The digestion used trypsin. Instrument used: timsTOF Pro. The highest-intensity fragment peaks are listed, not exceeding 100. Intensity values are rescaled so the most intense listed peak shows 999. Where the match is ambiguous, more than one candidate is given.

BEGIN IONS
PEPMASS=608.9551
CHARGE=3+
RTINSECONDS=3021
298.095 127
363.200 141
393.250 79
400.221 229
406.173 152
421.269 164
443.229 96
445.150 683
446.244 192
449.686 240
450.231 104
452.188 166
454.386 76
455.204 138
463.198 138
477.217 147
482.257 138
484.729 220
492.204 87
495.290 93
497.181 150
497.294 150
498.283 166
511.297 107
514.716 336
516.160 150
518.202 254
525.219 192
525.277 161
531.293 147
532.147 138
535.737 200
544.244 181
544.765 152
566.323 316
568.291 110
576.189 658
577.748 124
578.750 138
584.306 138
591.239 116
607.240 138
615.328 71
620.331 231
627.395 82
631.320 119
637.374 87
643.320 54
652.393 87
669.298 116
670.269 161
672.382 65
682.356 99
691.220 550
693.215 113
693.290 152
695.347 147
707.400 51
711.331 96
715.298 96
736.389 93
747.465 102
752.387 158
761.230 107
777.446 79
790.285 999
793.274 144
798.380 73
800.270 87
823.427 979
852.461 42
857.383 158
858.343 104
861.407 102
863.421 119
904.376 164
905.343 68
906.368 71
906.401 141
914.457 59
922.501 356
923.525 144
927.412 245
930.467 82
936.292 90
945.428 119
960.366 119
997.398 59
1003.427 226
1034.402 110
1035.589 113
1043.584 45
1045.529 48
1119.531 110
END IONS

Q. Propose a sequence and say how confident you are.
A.
  APLGQVADAVIVDMHC[+57.0215]E: 0.99

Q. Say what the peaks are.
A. 445.150 is y3; 450.231 is b5-NH3; 452.188 is y7^2; 495.290 is PLGQV internal; 566.323 is b6; 576.189 is y4; 620.331 is b7-NH3; 637.374 is b7; 691.220 is y5; 752.387 is b8; 790.285 is y6; 823.427 is b9; 922.501 is b10; 1035.589 is b11

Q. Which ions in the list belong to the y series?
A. y3, y4, y5, y6 and y7.